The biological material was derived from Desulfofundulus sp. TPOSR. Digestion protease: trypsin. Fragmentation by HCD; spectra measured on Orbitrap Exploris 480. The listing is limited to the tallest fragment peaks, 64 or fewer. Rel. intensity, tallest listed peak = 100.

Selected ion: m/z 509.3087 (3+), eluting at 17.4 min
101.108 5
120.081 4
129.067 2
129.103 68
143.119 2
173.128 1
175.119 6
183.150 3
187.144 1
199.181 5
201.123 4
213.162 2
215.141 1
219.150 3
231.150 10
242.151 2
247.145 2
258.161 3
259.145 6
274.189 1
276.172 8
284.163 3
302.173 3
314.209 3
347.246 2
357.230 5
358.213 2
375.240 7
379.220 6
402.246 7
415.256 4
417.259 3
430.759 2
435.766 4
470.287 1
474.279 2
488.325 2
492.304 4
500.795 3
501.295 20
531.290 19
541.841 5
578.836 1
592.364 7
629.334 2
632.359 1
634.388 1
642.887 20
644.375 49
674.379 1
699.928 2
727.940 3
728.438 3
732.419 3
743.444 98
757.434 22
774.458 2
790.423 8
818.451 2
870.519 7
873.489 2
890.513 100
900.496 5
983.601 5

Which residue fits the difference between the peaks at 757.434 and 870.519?
It works out to 113.085, which fits leucine or isoleucine (L/I) (residue mass 113.084).

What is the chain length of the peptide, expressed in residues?
14 residues long.

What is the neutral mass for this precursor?
It comes to 1524.904 Da, via (m/z − 1.00728) × 3.

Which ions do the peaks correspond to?
101.108: Imm-K | 129.067: b2 | 129.103: y1-H2O | 242.151: b3 | 379.220: y6^2 | 417.259: y3 | 435.766: y7^2 | 492.304: y8^2 | 541.841: y9^2 | 592.364: y10^2 | 642.887: y11^2 | 727.940: y13^2 | 728.438: y13^2+i | 757.434: y6 | 870.519: y7 | 983.601: y8

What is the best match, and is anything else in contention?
{"AGITTVILPKDNRK": "confident, 99%"}
Probable co-eluting peptide: KFVIEQVR, 2+, precursor 509.81. Ions: 175.119: y1 | 274.189: y2 | 276.172: b2 | 375.240: b3 | 402.246: y3 | 488.325: b4 | 531.290: y4 | 644.375: y5 | 743.444: y6 | 890.513: y7